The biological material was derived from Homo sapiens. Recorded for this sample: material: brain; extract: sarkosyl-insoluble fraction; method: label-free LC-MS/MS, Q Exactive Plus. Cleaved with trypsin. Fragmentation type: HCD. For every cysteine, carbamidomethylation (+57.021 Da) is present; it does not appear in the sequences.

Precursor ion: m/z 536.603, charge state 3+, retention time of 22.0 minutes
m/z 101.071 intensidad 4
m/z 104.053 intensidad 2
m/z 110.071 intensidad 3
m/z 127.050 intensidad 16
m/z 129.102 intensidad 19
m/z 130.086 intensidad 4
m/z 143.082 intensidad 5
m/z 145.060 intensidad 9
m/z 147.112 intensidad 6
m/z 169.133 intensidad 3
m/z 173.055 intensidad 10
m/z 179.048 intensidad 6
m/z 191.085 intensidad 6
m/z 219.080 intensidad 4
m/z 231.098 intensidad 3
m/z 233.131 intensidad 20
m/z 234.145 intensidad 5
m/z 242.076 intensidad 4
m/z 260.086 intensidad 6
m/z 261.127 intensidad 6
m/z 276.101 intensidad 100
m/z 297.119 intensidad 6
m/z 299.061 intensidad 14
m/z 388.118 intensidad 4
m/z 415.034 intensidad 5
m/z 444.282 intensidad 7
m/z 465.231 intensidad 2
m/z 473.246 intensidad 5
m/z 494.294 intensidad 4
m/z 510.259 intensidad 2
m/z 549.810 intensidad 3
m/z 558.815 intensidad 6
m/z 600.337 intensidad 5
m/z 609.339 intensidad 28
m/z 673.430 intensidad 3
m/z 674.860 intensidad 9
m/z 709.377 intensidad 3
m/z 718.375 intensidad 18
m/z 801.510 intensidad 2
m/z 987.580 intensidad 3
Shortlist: {"GDSMTEADKTKPLSK": "99%"}
Chemical formula: C66H114N18O26S | Calculated monoisotopic mass: 1606.7872 Da | Explained intensity: 41% | Bonds covered: 9 of 14 | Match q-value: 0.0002 | Protein: Protein piccolo (PCLO, Q9Y6V0) | Location: 3498-3512 | Measured neutral mass: 1606.787 Da | Residues the ladder does not order: G1-D2, A7-D8, K9-K11, P12-L13
Fragment annotation:
609.339: y(11)++
129.102: y(1)-H2O
718.375: y(13)++
173.055: b(2)
674.860: y(12)++
145.060: a(2)
444.282: y(4)
147.112: y(1)
260.086: b(3)
558.815: y(10)++
234.145: y(2)
600.337: y(11)-H2O++
494.294: y(9)++
130.086: y(1)-NH3
242.076: b(3)-H2O
709.377: y(13)-H2O++
987.580: y(9)
549.810: y(10)-H2O++
104.053: immonium M
801.510: y(7)